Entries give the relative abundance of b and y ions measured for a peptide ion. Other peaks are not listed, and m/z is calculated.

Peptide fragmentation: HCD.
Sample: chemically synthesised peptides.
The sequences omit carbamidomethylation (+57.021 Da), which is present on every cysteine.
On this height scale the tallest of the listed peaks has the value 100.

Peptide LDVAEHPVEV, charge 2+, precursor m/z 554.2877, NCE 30
118.086,22 y1
229.118,100 b2
247.129,7 y2
328.187,13 b3
381.693,3 b7 2+
431.227,4 b8 2+
440.232,6 y8 2+
443.250,30 y4
580.309,11 y5
665.325,12 b6
709.352,13 y6
762.378,22 b7
780.389,52 y7
861.446,21 b8
879.457,63 y8
990.489,18 b9
994.484,38 y9

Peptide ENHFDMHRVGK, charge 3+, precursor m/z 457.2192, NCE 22
147.113,4 y1
204.134,3 y2
244.093,6 b2
298.685,6 y5 2+
303.203,4 y3
364.205,100 y6 2+
381.152,6 b3
421.719,10 y7 2+
456.177,2 b7 2+
459.304,7 y4
495.253,31 y8 2+
534.227,2 b8 2+
563.782,52 y9 2+
583.762,2 b9 2+
596.363,6 y5
612.272,61 b10 2+
620.804,6 y10 2+
643.247,23 b5
774.288,1 b6
842.430,1 y7

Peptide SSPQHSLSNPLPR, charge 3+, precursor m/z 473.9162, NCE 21
175.071,25 b2
241.658,24 y4 2+
272.172,11 y2
298.679,6 y5 2+
342.195,2 y6 2+
369.182,2 b7 2+
385.256,3 y3
412.698,3 b8 2+
469.720,8 b9 2+
482.309,51 y4
510.783,5 y9 2+
518.246,3 b10 2+
574.812,2 y10 2+
596.352,6 y5
623.339,100 y11 2+
666.855,2 y12 2+
683.383,6 y6
737.358,4 b7
824.390,3 b8
938.433,4 b9
1020.559,1 y9

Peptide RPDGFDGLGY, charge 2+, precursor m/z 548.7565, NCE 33
182.081,89 y1
239.103,81 y2
254.161,8 b2
344.656,2 b6 2+
352.187,2 y3
369.188,16 b3
373.167,6 b7 2+
426.210,4 b4
429.709,2 b8 2+
458.220,2 b9 2+
573.278,6 b5
688.305,23 b6
745.326,100 b7
858.410,77 b8
915.432,58 b9

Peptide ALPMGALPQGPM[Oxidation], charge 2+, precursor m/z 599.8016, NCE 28
166.053,9 y1
185.128,6 b2
263.106,33 y2
282.181,5 b3
320.127,44 y3
413.222,1 b4
448.186,4 y4
470.243,38 b5
541.280,35 b6
545.239,100 y5
654.364,16 b7
658.323,40 y6
786.381,3 y8
879.476,2 b9
917.422,2 y9
936.497,3 b10
1014.475,6 y10

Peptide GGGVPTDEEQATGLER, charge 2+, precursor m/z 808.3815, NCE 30
172.072,9 b3
175.119,4 y1
271.140,13 b4
304.162,3 y2
368.193,3 b5
417.246,2 y3
474.267,8 y4
575.315,11 y5
646.352,13 y6
673.315,100 y12 2+
722.849,3 y13 2+
774.410,12 y7
903.453,12 y8
1032.496,12 y9
1147.523,16 y10
1248.570,14 y11
1345.623,74 y12

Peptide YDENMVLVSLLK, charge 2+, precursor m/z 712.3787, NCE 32
147.113,50 y1
260.197,52 y2
279.098,97 b2
373.281,25 y3
408.140,28 b3
460.313,82 y4
522.183,18 b4
559.381,55 y5
653.224,15 b5
672.465,100 y6
752.292,7 b6
771.534,81 y7
902.574,33 y8
1016.617,25 y9
1145.660,24 y10
1260.687,21 y11

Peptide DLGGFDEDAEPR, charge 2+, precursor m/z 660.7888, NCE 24
175.119,3 y1
229.118,43 b2
272.172,56 y2
286.140,17 b3
343.161,22 b4
401.214,14 y3
472.251,18 y4
489.712,9 y8 2+
490.230,14 b5
518.223,2 y9 2+
546.733,29 y10 2+
587.278,28 y5
603.275,5 y11 2+
605.257,4 b6
716.321,28 y6
734.299,4 b7
831.348,75 y7
849.326,2 b8
920.363,3 b9
978.416,29 y8
1035.438,29 y9
1049.406,5 b10
1092.459,100 y10

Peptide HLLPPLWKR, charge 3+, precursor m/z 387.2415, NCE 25
175.119,13 y1
231.147,28 b4 2+
245.150,9 y3 2+
251.150,21 b2
279.674,16 b5 2+
303.214,17 y2
350.219,7 y5 2+
364.234,55 b3
398.745,56 y6 2+
455.287,13 y7 2+
461.287,57 b4
489.293,100 y3
511.829,4 y8 2+
558.340,1 b5
602.377,31 y4
671.424,8 b6
699.430,30 y5
796.483,8 y6

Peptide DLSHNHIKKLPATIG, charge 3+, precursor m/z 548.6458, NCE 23
189.123,36 y2
229.118,14 b2
537.296,7 b9 2+
664.893,14 y12 2+
677.883,21 b12 2+
704.311,7 b6
708.410,71 y13 2+
728.407,100 b13 2+